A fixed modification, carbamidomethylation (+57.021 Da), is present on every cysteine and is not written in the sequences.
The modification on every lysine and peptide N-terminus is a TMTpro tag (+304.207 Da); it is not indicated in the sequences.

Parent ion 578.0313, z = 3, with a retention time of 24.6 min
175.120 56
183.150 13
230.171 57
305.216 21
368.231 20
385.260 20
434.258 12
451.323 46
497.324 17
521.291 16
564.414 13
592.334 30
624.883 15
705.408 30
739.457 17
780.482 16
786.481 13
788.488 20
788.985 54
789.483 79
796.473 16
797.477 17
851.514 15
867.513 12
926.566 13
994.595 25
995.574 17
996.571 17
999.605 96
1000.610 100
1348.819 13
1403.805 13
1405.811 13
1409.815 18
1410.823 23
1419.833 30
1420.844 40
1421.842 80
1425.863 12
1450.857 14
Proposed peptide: KQAGPASVPLR
Confidence: 99%
Runners-up: none close
Modifications: only the fixed ones; Precursor mass error: +3.9 ppm; Protein: Protein disulfide-isomerase A3 (Pdia3, P27773); Measured neutral mass: 1731.072 Da; Order not fixed by the main ion series: P5-S7, P9-L10
Annotated peaks:
175.120 56 y1
183.150 13 unknown
230.171 57 unknown
305.216 21 intact tag
368.231 20 y3-NH3
385.260 20 y3
434.258 12 y9²⁺
451.323 46 unknown
497.324 17 b4²⁺
521.291 16 unknown
564.414 13 unknown
592.334 30 unknown
624.883 15 b7²⁺
705.408 30 unknown
739.457 17 y7
780.482 16 unknown
786.481 13 unknown
788.488 20 unknown
788.985 54 unknown
789.483 79 unknown
796.473 16 y8
797.477 17 unknown
851.514 15 unknown
867.513 12 y9
926.566 13 unknown
994.595 25 unknown
995.574 17 y10
996.571 17 y10 M+1
999.605 96 unknown
1000.610 100 unknown
1348.819 13 unknown
1403.805 13 unknown
1405.811 13 unknown
1409.815 18 unknown
1410.823 23 unknown
1419.833 30 unknown
1420.844 40 unknown
1421.842 80 unknown
1425.863 12 unknown
1450.857 14 unknown

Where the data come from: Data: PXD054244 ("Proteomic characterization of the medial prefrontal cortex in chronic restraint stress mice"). The sample was prepared from Mus musculus. The peptides come from proteins digested with trypsin. Recorded on Orbitrap Fusion Lumos.